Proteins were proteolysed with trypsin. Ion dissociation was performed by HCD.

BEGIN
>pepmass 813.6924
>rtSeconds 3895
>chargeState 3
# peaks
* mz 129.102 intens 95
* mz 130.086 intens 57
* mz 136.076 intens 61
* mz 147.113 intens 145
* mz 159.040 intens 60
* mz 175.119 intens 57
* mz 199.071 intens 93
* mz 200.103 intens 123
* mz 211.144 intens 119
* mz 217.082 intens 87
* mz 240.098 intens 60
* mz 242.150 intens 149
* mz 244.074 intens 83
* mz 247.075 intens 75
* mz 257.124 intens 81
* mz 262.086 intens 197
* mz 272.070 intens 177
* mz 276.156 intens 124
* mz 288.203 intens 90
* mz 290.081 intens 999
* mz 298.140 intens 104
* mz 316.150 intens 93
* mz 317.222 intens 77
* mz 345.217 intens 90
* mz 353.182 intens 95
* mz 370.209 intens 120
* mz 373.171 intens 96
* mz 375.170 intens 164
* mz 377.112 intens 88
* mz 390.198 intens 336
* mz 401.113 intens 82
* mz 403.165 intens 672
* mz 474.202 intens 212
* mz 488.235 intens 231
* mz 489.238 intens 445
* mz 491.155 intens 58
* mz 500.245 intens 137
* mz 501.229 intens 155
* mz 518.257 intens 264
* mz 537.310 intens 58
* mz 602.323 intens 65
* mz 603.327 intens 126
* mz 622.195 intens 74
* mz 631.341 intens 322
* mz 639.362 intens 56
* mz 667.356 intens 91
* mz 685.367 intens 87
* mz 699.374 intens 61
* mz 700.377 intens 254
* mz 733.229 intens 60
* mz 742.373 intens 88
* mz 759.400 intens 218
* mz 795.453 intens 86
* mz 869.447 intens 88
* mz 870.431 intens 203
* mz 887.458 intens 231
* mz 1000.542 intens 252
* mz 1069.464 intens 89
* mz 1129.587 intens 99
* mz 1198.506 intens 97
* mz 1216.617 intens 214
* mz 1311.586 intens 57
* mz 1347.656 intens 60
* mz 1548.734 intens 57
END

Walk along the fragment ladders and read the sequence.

From precursor m/z 813.6924 and charge 3+, the neutral mass comes to 2438.055 Da.

The y ions, taken from the C-terminus, build up from water plus a proton (19.018):
y1 147.113: +128.095 = K
y2 276.156: +129.043 = E
y3 390.198: +114.042 = N
y4 518.257: +128.059 = Q
y5 631.341: +113.084 = L/I
y6 759.400: +128.059 = Q
y7 887.458: +128.058 = Q
y8 1000.542: +113.084 = L/I
y9 1129.587: +129.045 = E
y10 1216.617: +87.030 = S
y11 1347.656: +131.039 = M
y13 1548.734: +201.078 = tentatively N + S, order unknown
Last y ion to MH+: 890.33 = a stretch that the mass alone does not identify

Take a proton (1.007) as the start and read the b series from the N-terminus:
b1 159.040: +158.033 = D with the terminal +43.01
b2 290.081: +131.041 = M
b3 403.165: +113.084 = L/I
b4 474.202: +71.037 = A

The complement of y 1548.734 lies 417.13 from b 474.202: a stretch that the mass alone does not identify

What the steps support is (+43.01)-DMLA<417.13><201.078>MSELQQLQNEK; they leave the rest open. L stands for leucine or isoleucine, which have the same mass.

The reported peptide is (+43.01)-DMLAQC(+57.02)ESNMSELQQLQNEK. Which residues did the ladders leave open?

417.13 Da is QC(+57.02)E, whose residues add up to 417.132.
201.078 Da is SN, whose residues add up to 201.075.
Its calculated mass is 2438.051 Da, and the precursor gives 2438.055.

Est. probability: 99%
Interpreted peaks: 147.11 = y1, 276.16 = y2, 390.20 = y3, 518.26 = y4, 631.34 = y5, 759.40 = y6, 887.46 = y7, 1000.54 = y8, 1129.59 = y9, 1216.62 = y10, 1347.66 = y11, 1548.73 = y13, 159.04 = b1, 290.08 = b2, 403.17 = b3, 474.20 = b4, 129.10 = y1-H2O, 130.09 = y1-NH3, 373.17 = y3-NH3, 500.25 = y4-H2O, 501.23 = y4-NH3, 742.37 = y6-NH3, 869.45 = y7-H2O, 870.43 = y7-NH3, 272.07 = b2-H2O, 262.09 = a2, 375.17 = a3, 199.07 = ES-H2O internal, 200.10 = AQ internal, 217.08 = ES internal, 242.15 = LQ internal, 257.12 = QQ internal, 370.21 = LQQ internal, 377.11 = C(+57.02)ES internal, 491.16 = C(+57.02)ESN internal